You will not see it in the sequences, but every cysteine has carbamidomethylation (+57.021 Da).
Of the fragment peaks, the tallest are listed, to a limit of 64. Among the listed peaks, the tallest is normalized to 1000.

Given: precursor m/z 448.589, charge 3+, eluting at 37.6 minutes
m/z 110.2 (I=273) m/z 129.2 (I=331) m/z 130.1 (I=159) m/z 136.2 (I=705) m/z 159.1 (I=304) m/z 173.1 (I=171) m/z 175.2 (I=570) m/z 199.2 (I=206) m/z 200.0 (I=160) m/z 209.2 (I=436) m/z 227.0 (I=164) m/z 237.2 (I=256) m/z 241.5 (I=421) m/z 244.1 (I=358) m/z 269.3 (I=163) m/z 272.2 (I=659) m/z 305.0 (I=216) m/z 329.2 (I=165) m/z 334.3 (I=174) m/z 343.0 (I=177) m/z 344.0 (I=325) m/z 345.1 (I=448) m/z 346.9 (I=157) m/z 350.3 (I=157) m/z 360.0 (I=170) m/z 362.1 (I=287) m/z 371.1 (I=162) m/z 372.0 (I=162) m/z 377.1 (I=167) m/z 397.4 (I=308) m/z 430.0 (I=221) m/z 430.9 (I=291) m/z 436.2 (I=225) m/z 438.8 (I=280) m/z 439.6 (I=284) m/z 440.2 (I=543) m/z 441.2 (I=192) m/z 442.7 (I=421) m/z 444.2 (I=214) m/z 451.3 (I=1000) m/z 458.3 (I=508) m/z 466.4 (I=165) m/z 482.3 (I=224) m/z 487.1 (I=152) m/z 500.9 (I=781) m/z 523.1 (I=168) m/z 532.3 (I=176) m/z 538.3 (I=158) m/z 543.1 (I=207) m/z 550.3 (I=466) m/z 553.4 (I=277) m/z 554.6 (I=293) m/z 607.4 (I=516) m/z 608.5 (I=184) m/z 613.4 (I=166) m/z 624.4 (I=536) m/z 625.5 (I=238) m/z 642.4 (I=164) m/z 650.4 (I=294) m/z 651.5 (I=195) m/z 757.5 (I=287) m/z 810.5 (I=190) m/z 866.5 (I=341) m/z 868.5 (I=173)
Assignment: HVLQELAAHAVR, 99%
Modifications: none
Molecular formula: C59H98N20O16
Backbone bonds with an ion: 9 of 11
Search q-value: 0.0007
Protein's organism: Methylorubrum extorquens
Residues the ladder does not order: H1-V2, A10-V11
Peak identities:
175.2 y1
624.4 y6
607.4 b5
345.1 y3
209.2 a2
442.7 prec-H2O+++
866.5 y8
554.6 y10++
553.4 y5
237.2 b2
625.5 y6 M+1
482.3 y4
608.5 b5 M+1
350.3 b3

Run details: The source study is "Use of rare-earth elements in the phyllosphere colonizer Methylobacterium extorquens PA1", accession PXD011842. Taxonomy: Methylorubrum extorquens PA1. For digestion, trypsin was used. Instrument: Orbitrap Fusion, HCD. MS2 resolution: low (0.5 m/z tolerance).